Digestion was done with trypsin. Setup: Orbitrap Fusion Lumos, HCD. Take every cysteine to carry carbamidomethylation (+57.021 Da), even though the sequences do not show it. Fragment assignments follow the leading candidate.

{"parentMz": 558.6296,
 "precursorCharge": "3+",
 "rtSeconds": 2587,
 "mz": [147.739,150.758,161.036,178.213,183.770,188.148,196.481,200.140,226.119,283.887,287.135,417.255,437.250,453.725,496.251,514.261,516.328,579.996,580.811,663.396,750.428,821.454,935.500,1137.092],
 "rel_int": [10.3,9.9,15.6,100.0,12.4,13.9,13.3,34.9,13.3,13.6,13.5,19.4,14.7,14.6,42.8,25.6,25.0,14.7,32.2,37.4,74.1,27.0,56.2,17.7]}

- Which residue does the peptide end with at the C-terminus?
  R, that is, arginine.

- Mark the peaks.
  y2 +K[+114.0429]R = 417.26, y3 +V = 516.33, y4 +F = 663.40, y5 +S = 750.43, y6 +A = 821.45, y7 +N = 935.50, y9^2+ +PQ = 580.81, b5 = 514.26, b5-H2O = 496.25, a2 = 200.14, internal QP = 226.12, internal TGQ = 287.14

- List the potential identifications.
  QVTGQPQNASFVK[+114.0429]R
Conf.: 99%
Alternative assignments: -